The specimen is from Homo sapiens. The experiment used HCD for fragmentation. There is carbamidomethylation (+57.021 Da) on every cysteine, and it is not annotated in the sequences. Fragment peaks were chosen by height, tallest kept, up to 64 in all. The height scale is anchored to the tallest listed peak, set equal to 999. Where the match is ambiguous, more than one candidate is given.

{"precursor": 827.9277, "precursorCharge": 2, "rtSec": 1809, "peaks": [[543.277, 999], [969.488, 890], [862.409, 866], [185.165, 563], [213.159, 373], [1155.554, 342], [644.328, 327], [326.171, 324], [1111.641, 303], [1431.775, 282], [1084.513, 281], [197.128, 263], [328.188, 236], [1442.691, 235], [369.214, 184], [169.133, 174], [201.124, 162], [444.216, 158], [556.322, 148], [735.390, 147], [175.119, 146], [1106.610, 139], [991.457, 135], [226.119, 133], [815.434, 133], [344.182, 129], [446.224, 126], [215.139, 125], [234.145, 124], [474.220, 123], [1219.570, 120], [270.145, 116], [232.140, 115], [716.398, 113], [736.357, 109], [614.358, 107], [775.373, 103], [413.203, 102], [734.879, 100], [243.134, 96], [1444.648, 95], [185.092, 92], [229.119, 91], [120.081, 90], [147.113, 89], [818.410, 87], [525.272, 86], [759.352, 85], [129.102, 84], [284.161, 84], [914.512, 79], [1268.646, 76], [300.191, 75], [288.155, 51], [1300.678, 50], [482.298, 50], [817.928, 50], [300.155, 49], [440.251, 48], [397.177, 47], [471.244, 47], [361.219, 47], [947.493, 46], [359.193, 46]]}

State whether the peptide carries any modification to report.
No, nothing to report.

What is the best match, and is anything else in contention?
IVSSLADPLDTPPDSK (99%)

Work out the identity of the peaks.
y1-H2O = 129.102, y1 = 147.113, a2 = 185.165, internal-SL = 201.124, b2 = 213.159, internal-LD = 229.119, y2 = 234.145, internal-SSL-H2O = 270.145, internal-SSL = 288.155, internal-LAD = 300.155, b3 = 300.191, internal-DPL = 326.171, internal-SSLA = 359.193, b4-H2O = 369.214, y4 = 446.224, b5-H2O = 482.298, y5-H2O = 525.272, y5 = 543.277, y6 = 644.328, y7 = 759.352, y9 = 969.488, y10 = 1084.513, y11 = 1155.554, y12 = 1268.646, y14 = 1442.691

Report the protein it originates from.
Na(+)/H(+) exchange regulatory cofactor NHE-RF3 (PDZK1, Q5T2W1), residues 470 to 485 (shared; other genes: 1).

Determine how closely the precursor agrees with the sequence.
The error is -3.2 ppm relative to the theoretical m/z of 827.9303.

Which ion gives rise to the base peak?
m/z: 543.277 | Ion: y5 | Description: the last 5 residues (PPDSK), charge 1+

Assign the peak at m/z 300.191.
That's b3 at m/z 300.191, in other words the first 3 residues (IVS), charge 1+.